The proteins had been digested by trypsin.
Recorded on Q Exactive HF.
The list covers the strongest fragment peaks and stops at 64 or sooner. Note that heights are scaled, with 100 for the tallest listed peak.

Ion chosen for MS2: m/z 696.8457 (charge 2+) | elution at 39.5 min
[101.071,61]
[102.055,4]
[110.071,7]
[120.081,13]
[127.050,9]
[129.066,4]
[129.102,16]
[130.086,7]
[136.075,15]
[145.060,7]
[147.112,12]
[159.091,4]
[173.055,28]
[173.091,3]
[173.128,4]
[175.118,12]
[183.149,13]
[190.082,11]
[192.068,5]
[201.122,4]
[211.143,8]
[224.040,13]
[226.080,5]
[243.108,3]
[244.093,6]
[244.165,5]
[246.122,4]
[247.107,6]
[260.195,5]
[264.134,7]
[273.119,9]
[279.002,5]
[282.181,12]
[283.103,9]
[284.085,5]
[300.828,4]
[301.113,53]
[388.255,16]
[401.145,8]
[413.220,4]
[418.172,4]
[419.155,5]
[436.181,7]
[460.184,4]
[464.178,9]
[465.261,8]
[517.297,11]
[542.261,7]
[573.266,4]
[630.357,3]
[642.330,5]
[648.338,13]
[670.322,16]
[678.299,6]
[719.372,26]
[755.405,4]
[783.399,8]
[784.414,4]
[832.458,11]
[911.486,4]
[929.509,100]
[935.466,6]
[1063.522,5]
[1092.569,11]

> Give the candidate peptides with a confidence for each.
1. GDQYPIAMEGALK	99%

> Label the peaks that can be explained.
101.07 imm. Q, 102.06 imm. E, 129.07 int GA, 129.10 y1-H2O, 130.09 y1-NH3, 136.08 imm. Y, 145.06 a2, 147.11 y1, 173.06 b2, 183.15 int PI-CO, 211.14 int PI, 244.09 int DQ, 260.20 y2, 273.12 a3, 282.18 int PIA, 283.10 b3-H2O, 284.09 b3-NH3, 301.11 b3, 388.26 y4, 413.22 int PIAM, 436.18 a4, 464.18 b4, 465.26 y9²⁺, 517.30 y5, 542.26 int PIAME, 648.34 y6, 719.37 y7, 832.46 y8, 929.51 y9, 1092.57 y10

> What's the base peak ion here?
It is y9 at m/z 929.509: the last 9 residues (PIAMEGALK), charge 1+.

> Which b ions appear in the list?
b2, b3 and b4.

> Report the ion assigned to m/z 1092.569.
The m/z 1092.569 peak is y10, meaning the last 10 residues (YPIAMEGALK), charge 1+.